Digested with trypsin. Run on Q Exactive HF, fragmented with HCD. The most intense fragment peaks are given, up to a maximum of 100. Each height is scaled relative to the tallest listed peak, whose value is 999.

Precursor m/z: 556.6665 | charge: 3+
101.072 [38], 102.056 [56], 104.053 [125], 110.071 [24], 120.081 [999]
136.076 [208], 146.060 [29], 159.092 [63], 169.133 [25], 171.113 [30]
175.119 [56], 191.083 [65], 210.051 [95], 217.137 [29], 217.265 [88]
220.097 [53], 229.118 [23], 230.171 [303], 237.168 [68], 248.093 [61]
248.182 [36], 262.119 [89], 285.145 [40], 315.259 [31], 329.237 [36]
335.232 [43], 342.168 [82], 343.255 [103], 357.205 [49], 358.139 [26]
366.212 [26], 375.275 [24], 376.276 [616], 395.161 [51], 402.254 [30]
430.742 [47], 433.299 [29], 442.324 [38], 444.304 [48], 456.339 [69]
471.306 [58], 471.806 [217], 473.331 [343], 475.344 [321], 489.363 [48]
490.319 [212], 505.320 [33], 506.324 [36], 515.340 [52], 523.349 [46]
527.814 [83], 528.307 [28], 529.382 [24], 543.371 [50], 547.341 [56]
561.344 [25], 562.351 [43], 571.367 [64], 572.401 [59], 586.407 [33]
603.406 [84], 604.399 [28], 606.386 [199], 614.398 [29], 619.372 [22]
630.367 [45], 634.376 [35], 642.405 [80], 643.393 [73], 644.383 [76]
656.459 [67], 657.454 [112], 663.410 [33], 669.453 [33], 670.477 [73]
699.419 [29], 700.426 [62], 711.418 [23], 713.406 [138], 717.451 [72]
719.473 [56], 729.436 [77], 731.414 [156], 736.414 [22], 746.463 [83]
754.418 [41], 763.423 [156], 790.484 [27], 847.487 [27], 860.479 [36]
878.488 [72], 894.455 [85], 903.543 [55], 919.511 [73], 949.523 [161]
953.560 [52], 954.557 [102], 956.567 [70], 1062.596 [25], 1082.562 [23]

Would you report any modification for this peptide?
Yes. On the peptide: a TMT 6/10/11-plex tag on the N-terminus and a TMT 6/10/11-plex tag on K11.

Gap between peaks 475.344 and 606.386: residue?
The difference is 131.042, which corresponds to methionine (M), residue mass 131.040.

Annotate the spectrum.
376.276	y1
475.344	y2
606.386	y3
719.473	y4
402.254	b2
515.340	b3
644.383	b4
731.414	b5
878.488	b6
949.523	b7
1062.596	b8
713.406	b5-H2O
860.479	b6-H2O
102.056	imm E
104.053	imm M
120.081	imm F
230.171	cleaved tag

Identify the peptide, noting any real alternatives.
(+229.16)-TAIESFALMVK(+229.16) (almost certain)

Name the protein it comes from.
Guanine nucleotide exchange factor DBS (Mcf2l, Q63406), residues 232 to 242.

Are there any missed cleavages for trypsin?
No.

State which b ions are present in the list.
b2, b3, b4, b5, b6, b7 and b8.